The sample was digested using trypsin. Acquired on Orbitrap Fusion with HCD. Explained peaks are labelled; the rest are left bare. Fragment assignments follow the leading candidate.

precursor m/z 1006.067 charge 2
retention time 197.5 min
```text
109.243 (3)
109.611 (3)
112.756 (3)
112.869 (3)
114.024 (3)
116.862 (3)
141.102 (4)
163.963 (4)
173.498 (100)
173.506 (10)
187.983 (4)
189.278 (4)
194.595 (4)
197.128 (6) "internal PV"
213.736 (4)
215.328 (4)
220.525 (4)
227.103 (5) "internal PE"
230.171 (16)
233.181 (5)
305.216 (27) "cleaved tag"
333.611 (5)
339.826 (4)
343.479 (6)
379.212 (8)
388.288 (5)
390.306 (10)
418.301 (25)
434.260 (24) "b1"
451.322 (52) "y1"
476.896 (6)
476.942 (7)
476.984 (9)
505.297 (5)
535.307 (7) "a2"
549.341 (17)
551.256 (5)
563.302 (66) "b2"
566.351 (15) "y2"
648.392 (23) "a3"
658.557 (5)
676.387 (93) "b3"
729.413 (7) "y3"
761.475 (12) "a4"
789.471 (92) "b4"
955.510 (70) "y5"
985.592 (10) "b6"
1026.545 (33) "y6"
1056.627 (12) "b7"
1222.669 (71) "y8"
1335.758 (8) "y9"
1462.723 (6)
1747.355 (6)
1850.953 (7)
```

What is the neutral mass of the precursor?
(m/z − 1.00728) × 2 = 2010.119 Da.

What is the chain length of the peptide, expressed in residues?
Its length is 12 residues.

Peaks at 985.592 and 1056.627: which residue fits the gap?
Gap 71.035: alanine (A), residue mass 71.037.

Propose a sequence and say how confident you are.
[TMTpro]-EEIIPVAPEYDK[TMTpro] 99%

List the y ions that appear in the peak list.
y1, y2, y3, y5, y6, y8 and y9.